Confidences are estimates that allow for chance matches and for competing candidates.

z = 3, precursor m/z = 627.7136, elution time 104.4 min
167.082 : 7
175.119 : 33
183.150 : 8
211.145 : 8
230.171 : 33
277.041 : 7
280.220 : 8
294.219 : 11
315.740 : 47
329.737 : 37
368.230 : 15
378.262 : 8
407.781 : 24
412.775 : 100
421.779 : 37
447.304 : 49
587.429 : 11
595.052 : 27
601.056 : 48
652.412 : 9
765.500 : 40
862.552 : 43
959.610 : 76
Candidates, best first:
* [TMT6plex]-K[TMT6plex]APS[Phospho]PPPLGLPLR [very strong]
Modified residues: a TMT 6/10/11-plex tag on the N-terminus, a TMT 6/10/11-plex tag on K1 and phosphorylation on S4
Formula: C79[13C]8H148N19[15N]2O22P
Theoretical neutral mass: 1880.1055 Da
Error: +7.2 ppm
Explained intensity: 65%
Bonds covered: 7 of 12
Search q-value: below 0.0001
Protein: Protein Shroom2 (Shroom2, A2ALU4)
Organism: Mus musculus
Precursor neutral mass: 1880.119 Da
Annotation:
167.082 : 7 (?)
175.119 : 33 (y_1)
183.150 : 8 (internal PL-CO)
211.145 : 8 (internal PL)
230.171 : 33 (tag ion)
277.041 : 7 (?)
280.220 : 8 (?)
294.219 : 11 (b_1 2+)
315.740 : 47 (?)
329.737 : 37 (b_2 2+)
368.230 : 15 (y_3-NH3)
378.262 : 8 (b_3 2+)
407.781 : 24 (?)
412.775 : 100 (b_4-H3PO4 2+)
421.779 : 37 (?)
447.304 : 49 (?)
587.429 : 11 (b_1)
595.052 : 27 (parent-H3PO4 3+)
601.056 : 48 (?)
652.412 : 9 (?)
765.500 : 40 (y_7)
862.552 : 43 (y_8)
959.610 : 76 (y_9)

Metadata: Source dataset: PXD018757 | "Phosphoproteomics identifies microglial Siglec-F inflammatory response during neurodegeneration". The material is from Mus musculus. The sample: method: TMT labelled, phosphopeptide enrichment, LC-MS/MS. Digestion enzyme: trypsin. Fragmentation method: HCD.